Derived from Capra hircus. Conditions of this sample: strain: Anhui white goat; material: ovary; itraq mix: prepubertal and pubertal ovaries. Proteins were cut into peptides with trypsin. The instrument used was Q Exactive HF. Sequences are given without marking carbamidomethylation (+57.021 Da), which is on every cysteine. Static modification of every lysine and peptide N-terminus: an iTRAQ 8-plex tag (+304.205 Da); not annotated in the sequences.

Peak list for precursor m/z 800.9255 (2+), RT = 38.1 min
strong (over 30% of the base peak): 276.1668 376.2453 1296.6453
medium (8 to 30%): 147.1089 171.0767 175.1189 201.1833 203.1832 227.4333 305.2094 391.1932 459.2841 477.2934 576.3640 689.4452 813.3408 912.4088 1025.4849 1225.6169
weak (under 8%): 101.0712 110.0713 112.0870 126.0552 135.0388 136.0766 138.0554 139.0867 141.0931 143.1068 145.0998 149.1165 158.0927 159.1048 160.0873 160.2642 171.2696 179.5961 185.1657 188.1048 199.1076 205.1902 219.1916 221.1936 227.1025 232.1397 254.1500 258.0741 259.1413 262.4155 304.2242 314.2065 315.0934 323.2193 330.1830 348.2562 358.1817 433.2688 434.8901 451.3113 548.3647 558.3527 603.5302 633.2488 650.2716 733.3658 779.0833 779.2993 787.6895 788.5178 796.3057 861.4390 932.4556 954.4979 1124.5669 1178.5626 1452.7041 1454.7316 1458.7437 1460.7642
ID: ATVLVYGSDDTR [0.99]
Modified residues: only the fixed ones; Molecular formula: C62[13C]7H113N18[15N]O24; Monoisotopic mass: 1599.8411 Da; Precursor error: -2.9 ppm; Share of listed intensity explained: 54%; Bond coverage: 9 of 11; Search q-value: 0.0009; Observed mass: 1599.836 Da; Order not fixed by the main ion series: G7-D9
Peak annotations:
y1	175.12
y2	276.17
y3	391.19
y6	650.27
y7	813.34
y8	912.41
y9	1025.48
y10	1124.57
y11	1225.62
b1	376.25
b2	477.29
b3	576.36
b4	689.45
b5	788.52
y1-NH3	158.09
y2-NH3	259.14
y6-NH3	633.25
y7-NH3	796.31
b2-H2O	459.28
b3-H2O	558.35
a1	348.26
a3	548.36
internal-TVL	314.21
imm(R-NH3)	112.09
imm(Y)	136.08